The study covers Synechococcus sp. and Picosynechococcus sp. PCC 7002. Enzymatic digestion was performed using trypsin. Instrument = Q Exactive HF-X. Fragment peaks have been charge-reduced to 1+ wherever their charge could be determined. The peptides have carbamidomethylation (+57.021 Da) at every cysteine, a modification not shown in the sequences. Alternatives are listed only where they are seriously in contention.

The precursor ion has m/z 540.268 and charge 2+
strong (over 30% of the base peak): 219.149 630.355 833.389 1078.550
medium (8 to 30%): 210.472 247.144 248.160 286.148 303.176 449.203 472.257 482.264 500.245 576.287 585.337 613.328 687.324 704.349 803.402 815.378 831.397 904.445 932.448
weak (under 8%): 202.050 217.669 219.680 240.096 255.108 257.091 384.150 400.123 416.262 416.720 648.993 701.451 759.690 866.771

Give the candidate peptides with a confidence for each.
FVEQCIQR, 0.99

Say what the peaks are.
219.149 = a2, 247.144 = b2, 286.148 = y2-NH3, 303.176 = y2, 416.262 = y3, 576.287 = y4, 687.324 = y5-NH3, 704.349 = y5, 815.378 = y6-H2O, 833.389 = y6, 932.448 = y7

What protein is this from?
Phycobilisome rod-core linker polypeptide CpcG (cpcG, Q05238, Picosynechococcus sp.), residues 103 to 110.

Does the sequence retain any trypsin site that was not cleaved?
No missed cleavages.